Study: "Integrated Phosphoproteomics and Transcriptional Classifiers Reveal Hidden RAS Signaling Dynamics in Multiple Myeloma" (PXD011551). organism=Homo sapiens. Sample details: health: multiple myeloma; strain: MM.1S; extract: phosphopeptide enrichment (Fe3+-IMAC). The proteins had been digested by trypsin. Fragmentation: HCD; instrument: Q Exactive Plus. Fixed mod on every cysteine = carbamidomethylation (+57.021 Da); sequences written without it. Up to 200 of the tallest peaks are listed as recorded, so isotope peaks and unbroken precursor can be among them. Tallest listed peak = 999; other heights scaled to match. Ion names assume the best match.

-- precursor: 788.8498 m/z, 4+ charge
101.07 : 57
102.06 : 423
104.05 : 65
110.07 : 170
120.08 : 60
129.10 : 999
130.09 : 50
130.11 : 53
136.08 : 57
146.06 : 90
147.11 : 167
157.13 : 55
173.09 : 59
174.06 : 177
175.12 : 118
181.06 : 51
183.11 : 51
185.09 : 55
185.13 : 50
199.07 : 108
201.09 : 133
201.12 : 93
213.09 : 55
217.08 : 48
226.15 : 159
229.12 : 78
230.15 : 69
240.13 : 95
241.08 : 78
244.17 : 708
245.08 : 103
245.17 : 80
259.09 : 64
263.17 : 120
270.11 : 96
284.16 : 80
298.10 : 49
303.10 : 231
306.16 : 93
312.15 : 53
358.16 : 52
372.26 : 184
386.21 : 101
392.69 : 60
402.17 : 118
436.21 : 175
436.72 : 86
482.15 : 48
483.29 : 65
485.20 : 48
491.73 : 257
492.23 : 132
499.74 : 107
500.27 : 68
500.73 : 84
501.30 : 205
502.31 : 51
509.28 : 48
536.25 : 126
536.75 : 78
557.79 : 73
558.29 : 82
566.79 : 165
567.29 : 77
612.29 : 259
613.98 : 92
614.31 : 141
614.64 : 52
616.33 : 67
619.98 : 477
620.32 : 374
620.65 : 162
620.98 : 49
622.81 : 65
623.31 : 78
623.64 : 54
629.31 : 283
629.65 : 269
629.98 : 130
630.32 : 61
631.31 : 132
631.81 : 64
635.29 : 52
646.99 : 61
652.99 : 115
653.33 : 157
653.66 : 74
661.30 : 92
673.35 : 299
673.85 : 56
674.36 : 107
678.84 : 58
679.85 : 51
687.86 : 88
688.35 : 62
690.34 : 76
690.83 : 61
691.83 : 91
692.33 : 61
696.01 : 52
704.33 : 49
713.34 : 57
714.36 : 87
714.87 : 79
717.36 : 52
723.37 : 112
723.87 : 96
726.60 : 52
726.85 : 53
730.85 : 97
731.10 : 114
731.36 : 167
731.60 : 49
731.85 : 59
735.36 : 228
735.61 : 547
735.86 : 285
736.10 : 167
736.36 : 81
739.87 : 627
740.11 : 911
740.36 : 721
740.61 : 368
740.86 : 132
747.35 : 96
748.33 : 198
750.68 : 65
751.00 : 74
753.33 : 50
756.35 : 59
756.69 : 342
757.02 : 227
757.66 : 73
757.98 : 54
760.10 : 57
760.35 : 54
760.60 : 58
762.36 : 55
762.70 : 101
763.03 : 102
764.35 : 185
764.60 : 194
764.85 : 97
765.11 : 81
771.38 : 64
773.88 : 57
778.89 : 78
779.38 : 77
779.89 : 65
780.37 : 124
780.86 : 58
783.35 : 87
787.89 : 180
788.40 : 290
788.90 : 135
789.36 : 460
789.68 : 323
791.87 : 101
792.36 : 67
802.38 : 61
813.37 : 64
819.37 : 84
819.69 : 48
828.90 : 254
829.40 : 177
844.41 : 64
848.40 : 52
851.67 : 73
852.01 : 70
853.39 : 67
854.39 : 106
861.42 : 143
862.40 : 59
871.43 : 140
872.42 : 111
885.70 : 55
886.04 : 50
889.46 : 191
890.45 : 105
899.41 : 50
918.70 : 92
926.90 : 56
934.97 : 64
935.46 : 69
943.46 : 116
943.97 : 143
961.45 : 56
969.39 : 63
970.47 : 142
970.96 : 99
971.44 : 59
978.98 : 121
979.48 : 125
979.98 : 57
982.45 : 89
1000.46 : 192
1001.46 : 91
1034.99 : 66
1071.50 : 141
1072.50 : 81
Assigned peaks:
- 147.11: y1
- 244.17: y2
- 372.26: y3
- 501.30: y4
- 616.33: y5
- 673.35: y6
- 969.39: y8
- 485.20: y8++
- 386.21: b3
- 889.46: b8
- 509.28: b9++
- 566.79: b10++
- 631.31: b11++
- 687.86: b12++
- 723.37: b13++
- 129.10: y1-H2O
- 130.09: y1-NH3
- 226.15: y2-H2O
- 483.29: y4-H2O
- 392.69: y7-H2O++
- 436.21: y8-H3PO4++
- 1000.46: y9-H3PO4
- 500.73: y9-H3PO4++
- 1071.50: y10-H3PO4
- 536.25: y10-H3PO4++
- 213.09: b2-NH3
- 771.38: b7-NH3
- 500.27: b9-H2O++
- 557.79: b10-H2O++
- 778.89: b14-H2O++
- 779.38: b14-NH3++
- 943.46: b17-H3PO4++
- 978.98: b18-H3PO4++
- 101.07: a1
- 764.35: p-H3PO4++++
- 358.16: int. DEL
- 102.06: imm. E
- 120.08: imm. F
- 130.11: y1-H2O M+1
- 245.17: y2 M+1
- 436.72: y8-H3PO4++ M+1
- 502.31: y4 M+1
- 536.75: y10-H3PO4++ M+1
- 558.29: b10-H2O++ M+1
- 567.29: b10++ M+1
- 631.81: b11++ M+1
- 674.36: y6 M+1
- 688.35: b12++ M+1
- 723.87: b13++ M+1
- 764.60: p-H3PO4++++ M+1
- 764.85: p-H3PO4++++ M+2
- 779.89: b14-NH3++ M+1
- 890.45: b8 M+1
- 943.97: b17-H3PO4++ M+1
- 979.48: b18-H3PO4++ M+1
- 979.98: b18-H3PO4++ M+2
- 1001.46: y9-H3PO4 M+1
- 1072.50: y10-H3PO4 M+1
Proposed peptide: QTRPFSATKDELAELS(ph)EAES(ph)EGDEKPK (99%)
Chemical formula: C126H204N34O56P2
Matched intensity: 30%
Bond coverage: 14 of 26
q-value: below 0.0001
Species: Homo sapiens
Neutral mass: 3151.370 Da